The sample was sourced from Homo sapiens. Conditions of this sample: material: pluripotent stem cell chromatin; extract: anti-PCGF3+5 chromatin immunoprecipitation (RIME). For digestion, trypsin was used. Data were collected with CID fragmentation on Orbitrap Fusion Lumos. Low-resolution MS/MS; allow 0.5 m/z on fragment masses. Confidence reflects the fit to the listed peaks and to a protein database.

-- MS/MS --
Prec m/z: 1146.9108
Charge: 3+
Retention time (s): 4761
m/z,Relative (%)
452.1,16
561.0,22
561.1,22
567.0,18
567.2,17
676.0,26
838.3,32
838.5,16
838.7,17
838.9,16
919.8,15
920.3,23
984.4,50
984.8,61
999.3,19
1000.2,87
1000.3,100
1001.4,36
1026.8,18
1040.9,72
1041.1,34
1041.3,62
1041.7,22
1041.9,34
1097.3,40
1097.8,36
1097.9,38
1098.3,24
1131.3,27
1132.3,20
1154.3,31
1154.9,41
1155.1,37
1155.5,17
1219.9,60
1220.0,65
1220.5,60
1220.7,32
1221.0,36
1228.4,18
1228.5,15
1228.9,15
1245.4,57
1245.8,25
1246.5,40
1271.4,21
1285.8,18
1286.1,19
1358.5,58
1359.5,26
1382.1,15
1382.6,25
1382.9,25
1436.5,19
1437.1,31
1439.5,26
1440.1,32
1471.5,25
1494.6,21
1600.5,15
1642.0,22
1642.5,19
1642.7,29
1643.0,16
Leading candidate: [TMTpro]-FN[Deamidated]K[TMTpro]DQQSAFYEILNMPNLN[Deamidated]EEQR
Probability correct: 0.60
Runners-up: [TMTpro]-FNK[TMTpro]DQ[Deamidated]QSAFYEILNMPNLN[Deamidated]EEQR, 0.10; [TMTpro]-FNK[TMTpro]DQQ[Deamidated]SAFYEILNMPNLN[Deamidated]EEQR, 0.10; [TMTpro]-FN[Deamidated]K[TMTpro]DQQSAFYEILNMPN[Deamidated]LNEEQR, 0.05
Same sequence; the site is what is uncertain.
Protein: Immunoglobulin G-binding protein A (spa, P38507); Species: Staphylococcus aureus
Peak assignments (best match): b1 452.1, y4 561.1, b2 567.0, y5 676.0, b9++ 838.3, b10++ 920.3, b11++ 984.8, b3 999.3, y8 1000.3, y8 isotope 1001.4, b12++ 1040.9, b13++ 1097.3, y9 1131.3, y9 isotope 1132.3, b14++ 1154.9, b15++ 1220.0, y10-NH3 1228.4, y10 1245.4, y11 1358.5, y11 isotope 1359.5, b18++ 1382.6, y21++ 1437.1, b19++ 1440.1, y12 1471.5, y22++ 1494.6, y13 1600.5